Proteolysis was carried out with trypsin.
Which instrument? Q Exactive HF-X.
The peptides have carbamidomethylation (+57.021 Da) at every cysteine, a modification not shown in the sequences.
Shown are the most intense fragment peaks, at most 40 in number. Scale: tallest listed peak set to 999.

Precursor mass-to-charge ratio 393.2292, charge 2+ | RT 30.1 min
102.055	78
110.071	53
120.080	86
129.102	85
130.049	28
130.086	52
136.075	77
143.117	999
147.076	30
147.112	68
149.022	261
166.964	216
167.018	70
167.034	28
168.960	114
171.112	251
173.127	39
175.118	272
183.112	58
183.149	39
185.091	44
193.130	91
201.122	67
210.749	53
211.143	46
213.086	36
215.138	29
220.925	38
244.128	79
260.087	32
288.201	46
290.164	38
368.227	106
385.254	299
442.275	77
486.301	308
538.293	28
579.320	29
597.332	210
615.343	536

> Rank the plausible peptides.
GLETPLR
Match probability: 98%

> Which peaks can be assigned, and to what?
y1 (175.118); y2 (288.201); y3 (385.254); y4 (486.301); y5 (615.343); b2 (171.112); y3-17 (368.227); y5-18 (597.332); a2 (143.117); int(PL-28) (183.149); int(PL) (211.143); E immonium (102.055)

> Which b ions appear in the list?
b2.